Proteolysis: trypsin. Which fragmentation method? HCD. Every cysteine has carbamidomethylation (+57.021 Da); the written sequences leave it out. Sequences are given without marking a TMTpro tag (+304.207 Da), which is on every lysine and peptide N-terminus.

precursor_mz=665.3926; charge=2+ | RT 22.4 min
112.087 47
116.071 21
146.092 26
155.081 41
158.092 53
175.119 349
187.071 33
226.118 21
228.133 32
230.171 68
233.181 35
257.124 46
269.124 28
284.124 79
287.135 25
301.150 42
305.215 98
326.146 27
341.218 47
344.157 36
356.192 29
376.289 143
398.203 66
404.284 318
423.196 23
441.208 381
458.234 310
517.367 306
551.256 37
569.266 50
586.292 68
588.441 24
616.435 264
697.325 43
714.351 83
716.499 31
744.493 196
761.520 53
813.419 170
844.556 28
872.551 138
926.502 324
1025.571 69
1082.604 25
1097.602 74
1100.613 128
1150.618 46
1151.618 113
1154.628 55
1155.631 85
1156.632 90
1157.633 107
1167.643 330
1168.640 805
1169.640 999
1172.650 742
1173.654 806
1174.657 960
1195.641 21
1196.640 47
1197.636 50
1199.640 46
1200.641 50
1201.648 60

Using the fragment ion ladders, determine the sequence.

Precursor at m/z 665.3926 and 2+, hence neutral mass 1328.771 Da.

y ions, from the C-terminus, starting at water plus a proton (19.018):
y1 175.119: +156.101 = R
y 458.234: +283.115 = a gap (could be P + W, in either order)
y 586.292: +128.058 = Q
y 714.351: +128.059 = Q
y 813.419: +99.068 = V
y 926.502: +113.083 = L/I
From: last y ion; to: whole peptide (MH+); difference: 403.28 = V with the terminal +304.21

In the b series, reading runs from the N-terminus and begins at a proton (1.007):
b1 404.284: +403.277 = V with the terminal +304.21
b2 517.367: +113.083 = L/I
b3 616.435: +99.068 = V
b4 744.493: +128.058 = Q
b5 872.551: +128.058 = Q

These singly charged ions give only part of the sequence: VLVQQ<283.115>R. L stands for leucine or isoleucine, which have the same mass.

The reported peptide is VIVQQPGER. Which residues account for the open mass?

283.115: PGE, 283.117 by calculation
Peptide mass: 1328.774 Da (calculated).

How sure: 0.99
Peak annotations: immonium R-17 = 112.09, y1-17 = 158.09, y1 = 175.12, internal PGE = 284.12, y2-17 = 287.14, tag ion = 305.22, internal IVQ = 341.22, y3-17 = 344.16, internal VQQ = 356.19, a1 = 376.29, b1 = 404.28, y4-17 = 441.21, y4 = 458.23, b2 = 517.37, y5-17 = 569.27, y5 = 586.29, a3 = 588.44, b3 = 616.44, y6-17 = 697.33, y6 = 714.35, a4 = 716.50, b4 = 744.49, y7 = 813.42, a5 = 844.56, b5 = 872.55, y8 = 926.50